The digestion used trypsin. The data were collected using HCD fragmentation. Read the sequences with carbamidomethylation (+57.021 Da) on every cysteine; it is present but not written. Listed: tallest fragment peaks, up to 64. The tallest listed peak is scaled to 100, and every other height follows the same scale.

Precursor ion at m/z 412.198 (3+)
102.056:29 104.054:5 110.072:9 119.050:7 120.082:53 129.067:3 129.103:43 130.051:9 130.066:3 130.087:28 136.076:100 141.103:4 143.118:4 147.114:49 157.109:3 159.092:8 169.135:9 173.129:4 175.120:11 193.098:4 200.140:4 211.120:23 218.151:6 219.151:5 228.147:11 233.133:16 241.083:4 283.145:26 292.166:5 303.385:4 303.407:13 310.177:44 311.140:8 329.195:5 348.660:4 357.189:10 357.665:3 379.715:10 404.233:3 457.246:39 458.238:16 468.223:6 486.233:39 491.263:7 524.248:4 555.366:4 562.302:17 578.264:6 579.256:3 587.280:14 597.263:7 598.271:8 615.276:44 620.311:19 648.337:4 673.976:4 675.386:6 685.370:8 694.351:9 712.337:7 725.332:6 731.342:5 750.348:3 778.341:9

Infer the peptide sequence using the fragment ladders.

The precursor, m/z 412.198 with charge state 3+, has neutral mass 1233.572 Da.

The y ions, taken from the C-terminus, build up from water plus a proton (19.018):
y1 147.114: +128.096 = K
y2 310.177: +163.063 = Y
y3 457.246: +147.069 = F
y4 620.311: +163.065 = Y
Going from the last y ion to the whole peptide (MH+): 614.27 = an unresolved gap

The b-ion series, read from the N-terminus, with a start of 1.007 (one proton):
b2 228.147: +227.140 = possibly A + R, or L/I + N, or Q + V (order not shown)
b3 357.189: +129.042 = E
b4 486.233: +129.044 = E
b5 615.276: +129.043 = E
b6 778.341: +163.065 = Y
Final b -> MH+ less water: 438.23 = an unresolved gap

Partial sequence: [gap 227.140]EEEYFYK.

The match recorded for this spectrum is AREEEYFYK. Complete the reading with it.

227.140: AR, 227.138 by calculation
Peptide mass: 1233.567 Da (calculated).

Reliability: firm
Annotated peaks: imm E 102.06, imm F 120.08, y(1)-H2O 129.10, y(1)-NH3 130.09, imm Y 136.08, y(1) 147.11, b(2)-NH3 211.12, b(2) 228.15, YF-CO internal 283.15, y(2)-H2O 292.17, y(2) 310.18, YF internal 311.14, a(3) 329.20, b(3) 357.19, y(3) 457.25, a(4) 458.24, b(4)-H2O 468.22, b(4) 486.23, a(5) 587.28, b(5)-H2O 597.26, b(5) 615.28, y(4) 620.31, y(5)-H2O 731.34, a(6) 750.35, b(6) 778.34